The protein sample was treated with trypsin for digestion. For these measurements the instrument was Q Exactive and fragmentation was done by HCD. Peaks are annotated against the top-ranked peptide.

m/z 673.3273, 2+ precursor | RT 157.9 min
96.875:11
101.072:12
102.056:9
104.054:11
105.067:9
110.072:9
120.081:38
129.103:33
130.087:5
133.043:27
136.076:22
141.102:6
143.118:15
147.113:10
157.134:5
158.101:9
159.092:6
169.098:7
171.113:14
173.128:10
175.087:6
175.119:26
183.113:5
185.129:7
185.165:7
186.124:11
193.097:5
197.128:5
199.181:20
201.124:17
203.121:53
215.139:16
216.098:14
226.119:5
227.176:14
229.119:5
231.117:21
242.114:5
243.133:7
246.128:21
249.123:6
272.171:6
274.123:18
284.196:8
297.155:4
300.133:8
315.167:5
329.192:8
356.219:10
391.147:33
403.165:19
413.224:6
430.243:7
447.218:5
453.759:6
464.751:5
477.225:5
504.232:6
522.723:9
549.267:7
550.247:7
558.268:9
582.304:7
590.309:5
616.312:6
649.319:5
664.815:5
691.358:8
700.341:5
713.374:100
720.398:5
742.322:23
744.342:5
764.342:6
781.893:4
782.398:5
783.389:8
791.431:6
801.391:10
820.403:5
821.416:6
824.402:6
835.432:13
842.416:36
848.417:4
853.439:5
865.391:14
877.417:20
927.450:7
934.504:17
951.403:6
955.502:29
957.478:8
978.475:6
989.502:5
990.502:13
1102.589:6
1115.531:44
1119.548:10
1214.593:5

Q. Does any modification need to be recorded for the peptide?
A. Yes, list carbamidomethylation on C3.

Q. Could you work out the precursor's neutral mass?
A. 1344.640 Da, found by subtracting 1.00728 from the m/z and multiplying the difference by 2.

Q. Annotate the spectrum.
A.
102.056,imm(E)
104.054,imm(M)
133.043,imm(C(cam))
159.092,imm(W)
175.119,y1
203.121,a2
231.117,b2
272.171,y2
329.192,y3
391.147,b3
403.165,internal-C(cam)LE
430.243,y4
504.232,b4
549.267,y9-18^2+
558.268,y9^2+
664.815,precursor-17^2+
713.374,y6
824.402,y7-18
842.416,y7
955.502,y8
1115.531,y9
1214.593,y10

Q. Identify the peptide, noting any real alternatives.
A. MVC(cam)LEPWTGPR [high, 99%]

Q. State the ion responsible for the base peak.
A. m/z 713.374 represents y6, namely the last 6 residues (PWTGPR), charge 1+.

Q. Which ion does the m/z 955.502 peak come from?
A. m/z 955.502 = y8; the last 8 residues (LEPWTGPR), charge 1+.

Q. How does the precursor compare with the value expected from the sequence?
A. theoretical_mz=673.3232; error=+6.1 ppm.